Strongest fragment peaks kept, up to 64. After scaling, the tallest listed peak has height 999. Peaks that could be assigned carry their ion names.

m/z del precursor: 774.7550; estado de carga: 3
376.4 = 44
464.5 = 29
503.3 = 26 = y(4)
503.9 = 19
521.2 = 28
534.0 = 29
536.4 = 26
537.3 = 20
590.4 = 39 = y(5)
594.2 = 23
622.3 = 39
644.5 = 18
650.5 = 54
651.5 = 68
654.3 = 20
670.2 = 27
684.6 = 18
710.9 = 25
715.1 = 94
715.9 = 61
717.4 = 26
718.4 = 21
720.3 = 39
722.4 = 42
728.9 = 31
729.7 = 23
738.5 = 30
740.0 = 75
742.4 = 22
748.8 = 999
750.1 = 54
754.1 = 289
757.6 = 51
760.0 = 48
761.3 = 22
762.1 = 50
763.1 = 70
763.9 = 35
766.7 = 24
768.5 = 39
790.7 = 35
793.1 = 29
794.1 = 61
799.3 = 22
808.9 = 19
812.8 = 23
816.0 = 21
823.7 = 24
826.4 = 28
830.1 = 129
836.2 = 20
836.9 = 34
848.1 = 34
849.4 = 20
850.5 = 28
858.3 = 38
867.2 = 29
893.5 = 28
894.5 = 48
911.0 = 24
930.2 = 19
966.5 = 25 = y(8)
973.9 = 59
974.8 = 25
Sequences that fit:
- [+229.1629]-LTLQDQVDTLTFQSQSLR, 0.90
Mods: a TMT 6/10/11-plex tag on the N-terminus
Monoisotopic mass: 2321.2430 Da
Intensity explained: 3%
Bonds covered: 3 of 17
Protein: Microtubule-associated tumor suppressor candidate 2 homolog (Mtus2, Q3UHD3)
Location: 1174-1191
Species: Mus musculus
Neutral mass: 2321.243 Da

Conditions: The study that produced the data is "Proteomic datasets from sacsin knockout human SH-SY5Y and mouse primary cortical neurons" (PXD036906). The biological source of the sample is Mus musculus. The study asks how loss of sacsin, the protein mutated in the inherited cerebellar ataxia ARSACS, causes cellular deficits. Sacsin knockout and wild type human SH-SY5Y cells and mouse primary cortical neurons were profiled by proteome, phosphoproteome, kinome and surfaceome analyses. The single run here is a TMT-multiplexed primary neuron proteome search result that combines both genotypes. The peptides result from digestion with trypsin. The method of fragmentation was CID. Expect fragment mass errors of up to 0.5 m/z.